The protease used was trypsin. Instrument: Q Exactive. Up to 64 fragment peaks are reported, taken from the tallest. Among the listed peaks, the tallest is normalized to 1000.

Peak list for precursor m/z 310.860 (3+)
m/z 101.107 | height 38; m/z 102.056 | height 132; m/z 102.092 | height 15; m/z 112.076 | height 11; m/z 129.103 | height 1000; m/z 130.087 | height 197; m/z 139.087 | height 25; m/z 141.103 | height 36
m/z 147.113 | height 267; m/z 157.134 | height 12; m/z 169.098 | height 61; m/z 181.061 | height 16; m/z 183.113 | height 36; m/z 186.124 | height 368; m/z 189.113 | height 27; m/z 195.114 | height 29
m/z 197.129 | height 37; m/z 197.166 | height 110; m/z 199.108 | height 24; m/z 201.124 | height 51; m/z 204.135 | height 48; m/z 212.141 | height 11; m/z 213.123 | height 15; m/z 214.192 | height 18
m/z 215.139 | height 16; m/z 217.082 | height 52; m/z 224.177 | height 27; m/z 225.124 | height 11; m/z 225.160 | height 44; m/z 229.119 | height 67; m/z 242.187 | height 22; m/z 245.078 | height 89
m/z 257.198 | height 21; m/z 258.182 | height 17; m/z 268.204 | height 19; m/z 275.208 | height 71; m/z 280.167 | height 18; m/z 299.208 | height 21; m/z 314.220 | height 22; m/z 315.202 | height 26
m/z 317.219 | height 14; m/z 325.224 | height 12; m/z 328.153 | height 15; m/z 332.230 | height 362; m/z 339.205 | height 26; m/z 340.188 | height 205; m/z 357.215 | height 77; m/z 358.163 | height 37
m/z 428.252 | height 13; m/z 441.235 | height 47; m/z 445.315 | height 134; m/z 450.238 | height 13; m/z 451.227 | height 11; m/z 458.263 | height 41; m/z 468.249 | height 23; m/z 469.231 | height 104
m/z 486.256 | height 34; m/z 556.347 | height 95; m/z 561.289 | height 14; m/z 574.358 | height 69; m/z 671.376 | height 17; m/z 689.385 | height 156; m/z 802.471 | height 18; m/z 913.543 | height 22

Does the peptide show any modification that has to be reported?
Negative.

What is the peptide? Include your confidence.
- KLDELGKK, probability 99%

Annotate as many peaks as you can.
y1: 147.113
y2: 275.208
y3: 332.230
y4: 445.315
y5: 574.358
y6: 689.385
y7: 802.471
b2: 242.187
b3: 357.215
b4: 486.256
y1-H2O: 129.103
y1-NH3: 130.087
y2-H2O: 257.198
y2-NH3: 258.182
y3-H2O: 314.220
y3-NH3: 315.202
y5-H2O: 556.347
y6-H2O: 671.376
b2-H2O: 224.177
b2-NH3: 225.160
b3-H2O: 339.205
b3-NH3: 340.188
b4-H2O: 468.249
b4-NH3: 469.231
a1: 101.107
a2: 214.192
a4: 458.263
int(GK): 186.124
int(LD-CO): 201.124
int(DE-CO): 217.082
int(LD): 229.119
int(DE): 245.078
int(LGK): 299.208
int(LDE): 358.163
int(ELGK): 428.252
imm. E: 102.056

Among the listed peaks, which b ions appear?
b2, b3 and b4.

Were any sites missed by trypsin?
2 in total, after K1 and K7.